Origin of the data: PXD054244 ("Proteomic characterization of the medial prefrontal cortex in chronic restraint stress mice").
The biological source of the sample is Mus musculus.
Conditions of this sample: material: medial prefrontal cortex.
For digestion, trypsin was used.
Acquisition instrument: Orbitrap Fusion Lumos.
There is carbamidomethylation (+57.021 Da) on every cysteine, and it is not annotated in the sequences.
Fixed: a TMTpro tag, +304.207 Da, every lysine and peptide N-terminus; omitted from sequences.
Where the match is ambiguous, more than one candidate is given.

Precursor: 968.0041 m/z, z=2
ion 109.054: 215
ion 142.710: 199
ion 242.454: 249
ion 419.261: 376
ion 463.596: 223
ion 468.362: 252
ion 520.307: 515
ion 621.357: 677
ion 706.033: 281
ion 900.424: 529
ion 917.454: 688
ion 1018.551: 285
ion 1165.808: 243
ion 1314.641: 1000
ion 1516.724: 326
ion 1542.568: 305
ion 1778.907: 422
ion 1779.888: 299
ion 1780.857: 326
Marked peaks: 917.45 (y9); 1314.64 (y14); 1516.72 (y16 +TT); 419.26 (b1 +N); 520.31 (b2 +T); 621.36 (b3 +T); 1018.55 (b8); 900.42 (y9-NH3)
Interpretation: NTTPTGAAPPAGMTSTR (probable)
Theoretical neutral mass: 1933.9852 Da
Precursor mass error: +4.4 ppm
Bond coverage: 4 of 16
Taxon: Mus musculus